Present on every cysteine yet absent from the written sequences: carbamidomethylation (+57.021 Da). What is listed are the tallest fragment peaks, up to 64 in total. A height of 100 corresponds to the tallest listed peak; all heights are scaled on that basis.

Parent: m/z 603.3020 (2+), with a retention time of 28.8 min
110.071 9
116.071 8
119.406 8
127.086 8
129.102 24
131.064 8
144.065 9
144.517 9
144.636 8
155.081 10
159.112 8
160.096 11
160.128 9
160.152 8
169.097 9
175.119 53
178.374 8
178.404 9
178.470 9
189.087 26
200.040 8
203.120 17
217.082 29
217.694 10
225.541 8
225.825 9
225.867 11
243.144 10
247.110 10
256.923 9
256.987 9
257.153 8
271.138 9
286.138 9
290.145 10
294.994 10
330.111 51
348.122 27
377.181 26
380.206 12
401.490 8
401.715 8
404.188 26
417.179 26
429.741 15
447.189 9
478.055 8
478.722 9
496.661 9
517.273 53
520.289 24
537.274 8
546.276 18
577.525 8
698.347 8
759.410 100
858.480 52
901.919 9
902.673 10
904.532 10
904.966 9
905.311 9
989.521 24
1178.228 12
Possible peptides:
  DTMVK[+114.0429]LNDR (confidence 99%)
Chemical formula: C48H84N16O18S; Error: +2.0 ppm; Intensity explained: 50%; From protein: ubiquitinyl hydrolase 1 (A0A0F7SHM3); Residues: 411-419; Neutral mass: 1204.589 Da; Residues whose order the peaks leave open: D1-T2
Fragment matches:
* 175.119 = y1
* 189.087 = a2
* 217.082 = b2
* 290.145 = y2
* 330.111 = b3-H2O
* 348.122 = b3
* 380.206 = y5 2+
* 401.715 = b6 2+
* 404.188 = y3
* 429.741 = y6 2+
* 447.189 = b4
* 517.273 = y4
* 537.274 = y8-NH3 2+
* 759.410 = y5
* 858.480 = y6
* 989.521 = y7

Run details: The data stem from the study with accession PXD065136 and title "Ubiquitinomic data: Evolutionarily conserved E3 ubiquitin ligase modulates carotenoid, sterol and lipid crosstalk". Sample source (organism): Phaffia rhodozyma. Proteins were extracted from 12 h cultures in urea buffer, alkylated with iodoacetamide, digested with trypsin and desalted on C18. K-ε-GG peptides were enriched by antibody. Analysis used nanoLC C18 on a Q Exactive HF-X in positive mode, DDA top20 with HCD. Recorded for this sample: strain: CBS 6938; material: cells; time: 12 h culture; extract: K-ε-GG ubiquitin remnant peptide enrichment. Peptides were generated by digestion with trypsin. These are HCD spectra acquired on Q Exactive HF-X.